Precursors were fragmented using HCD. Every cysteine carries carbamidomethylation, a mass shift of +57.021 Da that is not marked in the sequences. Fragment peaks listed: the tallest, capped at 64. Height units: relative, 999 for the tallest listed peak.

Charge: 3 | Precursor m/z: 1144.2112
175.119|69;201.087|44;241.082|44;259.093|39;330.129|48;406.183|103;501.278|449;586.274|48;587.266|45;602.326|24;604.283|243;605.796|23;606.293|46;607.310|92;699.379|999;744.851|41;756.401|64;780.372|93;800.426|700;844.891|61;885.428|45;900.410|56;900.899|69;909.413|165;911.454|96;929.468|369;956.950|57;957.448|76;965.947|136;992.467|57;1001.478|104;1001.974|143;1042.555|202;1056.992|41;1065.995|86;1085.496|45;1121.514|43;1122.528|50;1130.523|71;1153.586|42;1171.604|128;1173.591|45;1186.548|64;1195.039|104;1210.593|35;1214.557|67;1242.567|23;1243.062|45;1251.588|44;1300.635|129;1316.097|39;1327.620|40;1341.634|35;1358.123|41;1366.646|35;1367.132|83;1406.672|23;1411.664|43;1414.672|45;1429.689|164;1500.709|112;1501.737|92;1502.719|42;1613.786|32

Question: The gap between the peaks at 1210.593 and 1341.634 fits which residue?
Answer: The distance between the peaks is 131.041, which fits the residue mass of methionine (M), 131.040.

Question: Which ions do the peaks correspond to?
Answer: 175.119 = y1, 501.278 = y4, 602.326 = y5, 699.379 = y6, 800.426 = y7, 929.468 = y8, 1042.555 = y9, 1171.604 = y10, 1300.635 = y11, 1429.689 = y12, 1500.709 = y13, 1613.786 = y14, 406.183 = b4, 604.283 = b6, 1210.593 = b12, 605.796 = b12(2+), 1341.634 = b13, 744.851 = b14(2+), 780.372 = b15(2+), 844.891 = b16(2+), 909.413 = b17(2+), 965.947 = b18(2+), 1001.478 = b19(2+), 1065.995 = b20(2+), 1130.523 = b21(2+), 1195.039 = b22(2+), 1251.588 = b23(2+), 1316.097 = b24(2+), 911.454 = y8-H2O, 1153.586 = y10-H2O, 1411.664 = y12-H2O, 586.274 = b6-H2O, 587.266 = b6-NH3, 900.410 = b17-H2O(2+), 900.899 = b17-NH3(2+), 956.950 = b18-H2O(2+), 957.448 = b18-NH3(2+), 992.467 = b19-H2O(2+), 1056.992 = b20-H2O(2+), 1121.514 = b21-H2O(2+), 1242.567 = b23-H2O(2+), 1243.062 = b23-NH3(2+), 1358.123 = b25-NH3(2+), 201.087 = int AE, 241.082 = int EE-H2O, 259.093 = int EE, 330.129 = int AEE, 607.310 = int PPPSLD, 1001.974 = b19(2+)+i

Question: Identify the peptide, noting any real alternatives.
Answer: {"GPHNPTPPPSLDMFAEELAEEELETPTPTQR": "very high, 99%"}